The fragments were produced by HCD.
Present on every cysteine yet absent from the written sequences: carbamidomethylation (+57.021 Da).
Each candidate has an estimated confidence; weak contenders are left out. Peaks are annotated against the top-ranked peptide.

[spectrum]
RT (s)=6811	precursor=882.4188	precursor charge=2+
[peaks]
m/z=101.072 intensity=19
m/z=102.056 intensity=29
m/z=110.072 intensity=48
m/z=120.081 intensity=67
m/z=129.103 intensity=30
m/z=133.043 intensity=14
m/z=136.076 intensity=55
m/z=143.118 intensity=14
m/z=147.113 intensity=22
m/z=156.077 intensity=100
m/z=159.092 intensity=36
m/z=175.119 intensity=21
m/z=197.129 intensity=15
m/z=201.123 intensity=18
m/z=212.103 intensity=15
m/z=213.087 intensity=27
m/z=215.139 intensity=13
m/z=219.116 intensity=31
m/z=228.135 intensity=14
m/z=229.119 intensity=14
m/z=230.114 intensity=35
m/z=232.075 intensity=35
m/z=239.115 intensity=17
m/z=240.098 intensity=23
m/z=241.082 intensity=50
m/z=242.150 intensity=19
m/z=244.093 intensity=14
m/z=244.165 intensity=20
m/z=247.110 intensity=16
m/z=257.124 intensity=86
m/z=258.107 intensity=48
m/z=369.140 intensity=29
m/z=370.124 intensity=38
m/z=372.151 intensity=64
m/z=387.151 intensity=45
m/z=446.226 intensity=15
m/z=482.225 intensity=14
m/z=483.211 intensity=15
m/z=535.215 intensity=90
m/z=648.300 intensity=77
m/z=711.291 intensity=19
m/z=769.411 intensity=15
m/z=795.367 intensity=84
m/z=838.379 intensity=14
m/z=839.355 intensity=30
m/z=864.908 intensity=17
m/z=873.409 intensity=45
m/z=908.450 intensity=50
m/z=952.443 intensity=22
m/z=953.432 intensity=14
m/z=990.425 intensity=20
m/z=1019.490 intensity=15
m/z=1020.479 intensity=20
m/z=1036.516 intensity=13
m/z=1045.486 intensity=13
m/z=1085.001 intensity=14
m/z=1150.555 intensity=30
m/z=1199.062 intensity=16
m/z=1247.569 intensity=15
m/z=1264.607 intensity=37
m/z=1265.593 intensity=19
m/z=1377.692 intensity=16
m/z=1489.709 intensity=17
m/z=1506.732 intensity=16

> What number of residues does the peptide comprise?
14 residues.

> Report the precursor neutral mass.
1762.823 Da, i.e. (m/z − 1.00728) × 2.

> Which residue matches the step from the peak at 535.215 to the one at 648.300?
With a residue mass of 113.084, leucine or isoleucine (L/I) matches the gap of 113.085.

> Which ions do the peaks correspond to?
101.072	a1
102.056	imm(E)
110.072	imm(H)
120.081	imm(F)
136.076	imm(Y)
156.077	y1
228.135	int(LN)
230.114	a2
239.115	y2-H2O
240.098	b2-H2O
241.082	b2-NH3
242.150	int(QL)
257.124	y2
258.107	b2
369.140	b3-H2O
370.124	b3-NH3
372.151	y3
387.151	b3
482.225	b4-H2O
483.211	b4-NH3
535.215	y4
648.300	y5
711.291	b6-NH3
795.367	y6
839.355	b7-NH3
873.409	p-H2O++
908.450	y7
952.443	b8-NH3
1019.490	y8-NH3
1036.516	y8
1150.555	y9
1247.569	y10-NH3
1264.607	y10
1377.692	y11
1489.709	b12-H2O
1506.732	y12

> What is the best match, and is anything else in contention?
QEELNNQLFLYDTH - 0.99

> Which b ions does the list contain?
b2 and b3.

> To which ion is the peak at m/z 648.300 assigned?
The signal at m/z 648.300 is annotated y5: the last 5 residues (LYDTH), charge 1+.

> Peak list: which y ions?
y1, y2, y3, y4, y5, y6, y7, y8, y9, y10, y11 and y12.